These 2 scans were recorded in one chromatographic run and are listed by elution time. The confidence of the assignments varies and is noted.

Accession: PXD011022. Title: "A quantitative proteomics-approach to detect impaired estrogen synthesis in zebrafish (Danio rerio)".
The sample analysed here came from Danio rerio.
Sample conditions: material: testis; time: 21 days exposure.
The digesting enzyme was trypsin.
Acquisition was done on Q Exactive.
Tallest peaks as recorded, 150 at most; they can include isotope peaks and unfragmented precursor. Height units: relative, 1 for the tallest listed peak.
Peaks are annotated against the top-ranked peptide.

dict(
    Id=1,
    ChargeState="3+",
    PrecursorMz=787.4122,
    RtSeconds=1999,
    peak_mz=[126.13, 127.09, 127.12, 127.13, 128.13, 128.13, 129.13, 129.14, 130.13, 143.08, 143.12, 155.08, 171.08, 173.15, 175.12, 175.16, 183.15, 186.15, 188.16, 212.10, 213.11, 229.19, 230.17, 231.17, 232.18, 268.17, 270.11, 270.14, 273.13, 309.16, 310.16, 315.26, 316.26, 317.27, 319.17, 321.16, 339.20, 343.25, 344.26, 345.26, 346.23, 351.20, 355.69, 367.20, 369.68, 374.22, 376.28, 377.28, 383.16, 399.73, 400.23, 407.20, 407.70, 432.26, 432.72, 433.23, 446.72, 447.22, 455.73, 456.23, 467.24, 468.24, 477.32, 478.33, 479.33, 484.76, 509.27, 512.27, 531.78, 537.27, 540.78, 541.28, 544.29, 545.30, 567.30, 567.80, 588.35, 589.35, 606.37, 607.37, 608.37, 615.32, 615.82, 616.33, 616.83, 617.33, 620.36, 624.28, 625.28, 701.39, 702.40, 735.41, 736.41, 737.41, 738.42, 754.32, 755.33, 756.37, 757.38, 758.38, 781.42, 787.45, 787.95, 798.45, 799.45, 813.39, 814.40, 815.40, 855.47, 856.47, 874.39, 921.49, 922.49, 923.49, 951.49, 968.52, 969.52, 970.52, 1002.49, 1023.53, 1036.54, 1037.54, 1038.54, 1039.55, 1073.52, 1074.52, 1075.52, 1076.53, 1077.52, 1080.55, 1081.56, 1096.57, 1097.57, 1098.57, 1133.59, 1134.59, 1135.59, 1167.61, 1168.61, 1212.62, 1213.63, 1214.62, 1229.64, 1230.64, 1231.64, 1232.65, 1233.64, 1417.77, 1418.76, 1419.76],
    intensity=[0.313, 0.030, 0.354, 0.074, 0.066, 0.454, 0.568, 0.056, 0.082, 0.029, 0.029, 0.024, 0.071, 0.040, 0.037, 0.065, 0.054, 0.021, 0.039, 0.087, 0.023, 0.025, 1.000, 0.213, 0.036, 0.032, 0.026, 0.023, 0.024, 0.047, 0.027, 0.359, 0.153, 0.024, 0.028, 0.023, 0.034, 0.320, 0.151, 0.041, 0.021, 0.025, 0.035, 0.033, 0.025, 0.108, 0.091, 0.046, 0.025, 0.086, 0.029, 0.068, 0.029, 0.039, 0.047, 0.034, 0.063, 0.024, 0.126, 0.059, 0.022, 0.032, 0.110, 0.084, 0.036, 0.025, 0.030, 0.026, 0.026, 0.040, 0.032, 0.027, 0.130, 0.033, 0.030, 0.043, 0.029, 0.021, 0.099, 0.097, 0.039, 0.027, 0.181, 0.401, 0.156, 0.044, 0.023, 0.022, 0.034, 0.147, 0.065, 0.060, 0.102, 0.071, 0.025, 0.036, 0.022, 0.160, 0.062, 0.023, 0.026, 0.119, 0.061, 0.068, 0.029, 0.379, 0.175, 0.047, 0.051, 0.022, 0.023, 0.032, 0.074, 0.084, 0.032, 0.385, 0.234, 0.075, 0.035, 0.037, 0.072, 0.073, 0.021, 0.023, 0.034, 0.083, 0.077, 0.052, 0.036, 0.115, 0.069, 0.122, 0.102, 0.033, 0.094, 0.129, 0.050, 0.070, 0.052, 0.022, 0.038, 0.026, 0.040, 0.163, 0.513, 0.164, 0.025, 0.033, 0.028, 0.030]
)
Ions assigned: 175.12 is y1 | 319.17 is y3 | 432.26 is y4 | 588.35 is y6 | 701.39 is y7 | 351.20 is y7²⁺ | 798.45 is y8 | 399.73 is y8²⁺ | 855.47 is y9 | 968.52 is y10 | 484.76 is y10²⁺ | 1039.55 is y11 | 1096.57 is y12 | 1167.61 is y13 | 1037.54 is y23²⁺ | 374.22 is b2 | 544.29 is b4 | 756.37 is b6 | 813.39 is b7 | 1023.53 is b9 | 1080.55 is b10 | 951.49 is y10-NH3 | 346.23 is a2 | 781.42 is precursor-H2O³⁺ | 268.17 is int. GPL | 270.11 is int. GPD | 270.14 is int. P(+15.99)GV | 367.20 is int. PP(+15.99)GV | 383.16 is int. P(+15.99)GPD | 537.27 is int. PDGPLG | 230.17 is intact tag | 126.13 is reporter ion | 127.12 is reporter ion | 127.13 is reporter ion | 128.13 is reporter ion | 128.13 is reporter ion | 129.13 is reporter ion | 129.14 is reporter ion | 130.13 is reporter ion | 231.17 is intact tag isotope | 232.18 is intact tag 2nd isotope | 400.23 is y8²⁺ isotope | 545.30 is b4 isotope | 589.35 is y6 isotope | 702.40 is y7 isotope | 757.38 is b6 isotope | 758.38 is b6 2nd isotope | 799.45 is y8 isotope | 814.40 is b7 isotope | 815.40 is b7 2nd isotope | 856.47 is y9 isotope | 969.52 is y10 isotope | 970.52 is y10 2nd isotope | 1081.56 is b10 isotope | 1097.57 is y12 isotope | 1098.57 is y12 2nd isotope | 1168.61 is y13 isotope
Call: (+229.16)-GSP(+15.99)GPDGPLGLAGAP(+15.99)GPP(+15.99)GVIGSR
Conf.: 0.75

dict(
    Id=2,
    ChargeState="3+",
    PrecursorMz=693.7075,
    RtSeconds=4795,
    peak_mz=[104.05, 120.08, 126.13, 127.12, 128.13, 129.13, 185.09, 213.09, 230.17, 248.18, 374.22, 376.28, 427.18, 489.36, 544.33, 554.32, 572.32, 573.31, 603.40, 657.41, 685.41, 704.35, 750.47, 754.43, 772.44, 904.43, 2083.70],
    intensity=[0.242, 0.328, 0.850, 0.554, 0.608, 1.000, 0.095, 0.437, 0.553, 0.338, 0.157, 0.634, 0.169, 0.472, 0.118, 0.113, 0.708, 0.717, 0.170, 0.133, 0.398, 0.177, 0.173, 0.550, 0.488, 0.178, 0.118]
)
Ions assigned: 376.28 is y1 | 489.36 is y2 | 603.40 is y3 | 750.47 is y4 | 374.22 is b2 | 572.32 is b4 | 685.41 is b5 | 772.44 is b6 | 554.32 is b4-H2O | 754.43 is b6-H2O | 544.33 is a4 | 657.41 is a5 | 185.09 is int. PD-CO | 213.09 is int. PD | 427.18 is int. PDVD | 104.05 is imm M | 120.08 is imm F | 230.17 is intact tag | 126.13 is reporter ion | 127.12 is reporter ion | 128.13 is reporter ion | 129.13 is reporter ion
Call: (+229.16)-SGPTISMPDVDFNLK(+229.16)
Conf.: 0.99
Explained intensity: 85%
Specificity: one end was not made by the enzyme